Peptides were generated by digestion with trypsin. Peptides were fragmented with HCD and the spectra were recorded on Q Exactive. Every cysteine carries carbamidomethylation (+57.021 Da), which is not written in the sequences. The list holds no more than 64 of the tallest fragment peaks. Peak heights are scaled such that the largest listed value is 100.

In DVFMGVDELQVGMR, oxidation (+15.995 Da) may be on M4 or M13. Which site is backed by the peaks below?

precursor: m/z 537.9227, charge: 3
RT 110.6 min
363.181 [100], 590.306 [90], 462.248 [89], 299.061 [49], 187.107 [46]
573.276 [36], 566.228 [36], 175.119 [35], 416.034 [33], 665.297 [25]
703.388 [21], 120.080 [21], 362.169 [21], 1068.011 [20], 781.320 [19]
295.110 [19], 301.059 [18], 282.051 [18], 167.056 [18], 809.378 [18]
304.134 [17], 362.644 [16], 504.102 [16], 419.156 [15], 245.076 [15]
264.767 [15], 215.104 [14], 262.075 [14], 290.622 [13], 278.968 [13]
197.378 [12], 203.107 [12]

Looking at y(3) at 363.181, y(4) at 462.248 and y(5) at 590.306, the match is with M4, not with M13. It sits on M4: DVFM[+15.9949]GVDELQVGMR.

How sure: 99%
Ion assignments:
Imm-F	120.08
y(1)	175.12
a(2)	187.11
b(2)	215.10
int DE	245.08
int FM[+15.9949]	295.11
int M[+15.9949]GV	304.13
b(3)	362.17
y(3)	363.18
int M[+15.9949]GVD	419.16
y(4)	462.25
b(5)	566.23
y(5)-NH3	573.28
y(5)	590.31
b(6)	665.30
y(6)	703.39